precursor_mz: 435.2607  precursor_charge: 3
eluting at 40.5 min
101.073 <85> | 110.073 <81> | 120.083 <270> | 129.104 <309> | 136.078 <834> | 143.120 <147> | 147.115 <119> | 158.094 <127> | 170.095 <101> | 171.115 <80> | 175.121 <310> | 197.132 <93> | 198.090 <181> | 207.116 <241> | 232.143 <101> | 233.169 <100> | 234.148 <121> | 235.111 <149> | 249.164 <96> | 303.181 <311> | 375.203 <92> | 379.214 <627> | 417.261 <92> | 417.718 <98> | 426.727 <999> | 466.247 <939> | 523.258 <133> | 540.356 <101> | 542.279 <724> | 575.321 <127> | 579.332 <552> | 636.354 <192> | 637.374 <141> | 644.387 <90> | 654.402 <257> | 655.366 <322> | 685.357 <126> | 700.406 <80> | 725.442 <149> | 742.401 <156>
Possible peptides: {"KIALNNALYAGR": "99%"}
Modified residues: none
Molecular formula: C58H98N18O16
Calculated mass: 1302.7408 Da
Precursor mass error: +14.9 ppm
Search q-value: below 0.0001
Source protein: Glutamate--cysteine ligase (C122C_0014, A0ABP2B855)
Location: 7-18
Taxon: Leuconostoc gasicomitatum
Fragment ions: 136.08 Imm-Y | 158.09 y1-NH3 | 175.12 y1 | 232.14 y2 | 303.18 y3 | 466.25 y4 | 540.36 b5 | 579.33 y5 | 637.37 b6-NH3 | 654.40 b6 | 725.44 b7
Probable second peptide in the scan: QSIYGFR (2+), giving 379.21 y3 | 542.28 y4 | 655.37 y5 | 742.40 y6

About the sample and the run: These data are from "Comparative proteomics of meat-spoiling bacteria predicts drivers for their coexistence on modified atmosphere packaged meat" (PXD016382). Sample conditions: material: bacterial cells; medium: meat simulation medium; time: exponential growth phase. Proteolysis was carried out with trypsin. Acquired on Q Exactive HF-X with HCD.